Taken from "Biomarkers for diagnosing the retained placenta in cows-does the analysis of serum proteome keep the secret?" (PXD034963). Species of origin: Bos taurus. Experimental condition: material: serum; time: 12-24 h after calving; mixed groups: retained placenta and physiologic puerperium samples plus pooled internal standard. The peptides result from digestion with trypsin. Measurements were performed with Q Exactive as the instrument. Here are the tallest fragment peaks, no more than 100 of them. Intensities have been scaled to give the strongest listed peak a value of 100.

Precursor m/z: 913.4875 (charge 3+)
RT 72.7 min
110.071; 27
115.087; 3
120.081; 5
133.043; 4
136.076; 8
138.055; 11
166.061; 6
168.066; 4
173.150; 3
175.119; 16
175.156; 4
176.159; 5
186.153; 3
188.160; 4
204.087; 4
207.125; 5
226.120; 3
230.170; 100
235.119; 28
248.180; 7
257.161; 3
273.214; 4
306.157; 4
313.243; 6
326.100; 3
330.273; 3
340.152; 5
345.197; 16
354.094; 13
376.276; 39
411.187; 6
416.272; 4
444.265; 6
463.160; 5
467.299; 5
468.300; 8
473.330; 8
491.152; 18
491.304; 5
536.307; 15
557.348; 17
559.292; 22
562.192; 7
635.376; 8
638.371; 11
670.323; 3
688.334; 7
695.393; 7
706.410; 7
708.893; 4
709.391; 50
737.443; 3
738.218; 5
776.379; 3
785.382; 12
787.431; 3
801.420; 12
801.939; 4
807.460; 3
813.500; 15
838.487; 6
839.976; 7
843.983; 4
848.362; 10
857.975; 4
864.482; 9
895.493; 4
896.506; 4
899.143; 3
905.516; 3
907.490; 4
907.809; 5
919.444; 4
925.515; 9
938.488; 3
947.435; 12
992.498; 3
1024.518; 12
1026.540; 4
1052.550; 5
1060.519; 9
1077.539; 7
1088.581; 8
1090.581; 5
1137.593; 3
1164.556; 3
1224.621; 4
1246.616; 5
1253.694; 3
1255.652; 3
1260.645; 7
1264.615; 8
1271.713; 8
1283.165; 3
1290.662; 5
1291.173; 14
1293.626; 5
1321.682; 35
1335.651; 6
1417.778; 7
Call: (+229.16)-DVDEC(+57.02)VLK(+229.16)PSIC(+57.02)GTAVC(+57.02)K(+229.16) [99%]
Chemical formula: C108[13C]12H203N26[15N]3O36S3 | Monoisotopic mass: 2737.4421 Da | Share of listed intensity explained: 47% | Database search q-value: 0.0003 | Protein's organism: Bos taurus | Order taken from the database: none
Labelled peaks:
y1+ +K(+229.16) 376.276
y2+ +C(+57.02) 536.307
y3+ +V 635.376
y4+ +A 706.410
y5+ +T 807.460
y6+ +G 864.482
y7+ +C(+57.02) 1024.518
y8+ +I 1137.593
y9+ +S 1224.621
y10+ +P 1321.682
y11++ +K(+229.16) 839.976
y12++ +L 896.506
y15++ +EC(+57.02)V 1090.581
b1+ +(+229.16)-D 345.197
b2+ +V 444.265
b3+ +D 559.292
b4+ +E 688.334
b5+ +C(+57.02) 848.362
b6+ +V 947.435
b7+ +L 1060.519
b8+ +K(+229.16) 1417.778
b8++ 709.391
b11++ +PSI 857.975
b15++ 1052.550
b4-H2O+ 670.323
a2+ 416.272
a6+ 919.444
precursor-H2O+++ 907.490
precursor-NH3+++ 907.809
imm C(cam) 133.043
intact tag 230.170